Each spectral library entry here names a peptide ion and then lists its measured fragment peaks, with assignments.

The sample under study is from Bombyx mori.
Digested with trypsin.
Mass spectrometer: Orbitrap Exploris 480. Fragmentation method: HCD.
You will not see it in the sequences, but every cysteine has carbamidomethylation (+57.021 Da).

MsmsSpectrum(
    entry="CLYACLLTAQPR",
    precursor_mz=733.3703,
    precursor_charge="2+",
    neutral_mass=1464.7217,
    msms={1192.618: (46, "y10"), 1029.554: (45, "y9"), 958.516: (40, "y8"), 890.404: 2, 798.485: (21, "y7"), 704.325: 2, 685.402: (27, "y6"), 672.350: 4, 572.317: (24, "y5"), 509.221: 2, 508.224: (6, "b4"), 471.268: (10, "y4"), 437.186: (24, "b3"), 417.213: 2, 409.191: (3, "a3"), 400.232: (6, "y3"), 395.139: (6, "YAC internal"), 387.208: (2, "CLL internal"), 345.160: (3, "ACL internal"), 304.130: 2, 300.159: 2, 277.155: (3, "LY internal"), 274.123: (48, "b2"), 272.172: (16, "y2"), 255.146: (7, "y2-NH3"), 249.160: (4, "LY-CO internal"), 248.125: 2, 246.128: (100, "a2"), 235.109: (3, "YA internal"), 234.146: 2, 232.076: (2, "AC internal"), 229.098: 5, 211.144: 2, 207.113: (3, "YA-CO internal"), 201.106: 3, 183.113: 7, 175.119: (8, "y1"), 161.038: 4, 157.134: 2, 155.118: 8}
)
Estimated confidence: 0.99